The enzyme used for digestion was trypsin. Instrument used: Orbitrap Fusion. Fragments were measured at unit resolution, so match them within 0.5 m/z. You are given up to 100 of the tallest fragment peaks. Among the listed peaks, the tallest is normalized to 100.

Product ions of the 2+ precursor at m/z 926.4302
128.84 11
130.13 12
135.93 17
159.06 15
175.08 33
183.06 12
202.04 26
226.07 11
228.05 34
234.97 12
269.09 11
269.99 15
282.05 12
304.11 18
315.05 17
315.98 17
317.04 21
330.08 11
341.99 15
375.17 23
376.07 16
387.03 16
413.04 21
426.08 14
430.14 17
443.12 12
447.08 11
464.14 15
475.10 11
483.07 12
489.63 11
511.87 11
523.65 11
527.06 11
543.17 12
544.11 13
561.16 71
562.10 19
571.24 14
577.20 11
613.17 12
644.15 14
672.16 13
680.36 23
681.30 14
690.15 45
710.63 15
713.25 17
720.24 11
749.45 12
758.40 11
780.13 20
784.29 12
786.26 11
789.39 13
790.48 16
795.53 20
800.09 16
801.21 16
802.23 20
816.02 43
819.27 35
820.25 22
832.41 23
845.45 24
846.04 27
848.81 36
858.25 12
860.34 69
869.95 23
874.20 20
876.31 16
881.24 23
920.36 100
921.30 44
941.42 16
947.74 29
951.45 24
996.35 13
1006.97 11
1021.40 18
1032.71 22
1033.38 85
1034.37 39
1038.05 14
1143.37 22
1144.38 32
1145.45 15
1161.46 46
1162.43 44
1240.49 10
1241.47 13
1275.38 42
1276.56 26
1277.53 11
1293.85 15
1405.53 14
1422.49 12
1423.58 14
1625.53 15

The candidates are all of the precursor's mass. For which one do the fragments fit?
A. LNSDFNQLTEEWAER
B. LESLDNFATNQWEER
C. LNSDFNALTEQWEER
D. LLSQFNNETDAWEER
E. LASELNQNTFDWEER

LNSDFNQLTEEWAER, candidate A. The number of matched b and y ions is 16 for A, 8 for B, 12 for C, 6 for D and 6 for E.

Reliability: firm
Peak annotations:
imm. W: 159.06
y1: 175.08
b2: 228.05
y2: 304.11
b3: 315.05
y3: 375.17
b4-NH3: 413.04
b4: 430.14
y4-H2O: 543.17
y4-NH3: 544.11
y4: 561.16
y4+i: 562.10
b5: 577.20
y5: 690.15
b7-H2O or y6-H2O: 801.21
b7-NH3 or y6-NH3: 802.23
y6 or b7: 819.27
y14²⁺: 869.95
y7: 920.36
y7+i: 921.30
y8: 1033.38
y8+i: 1034.37
b10-H2O or y9-NH3: 1144.38
y9: 1161.46
y10: 1275.38
y10+i: 1276.56
y11-NH3: 1405.53
y11: 1422.49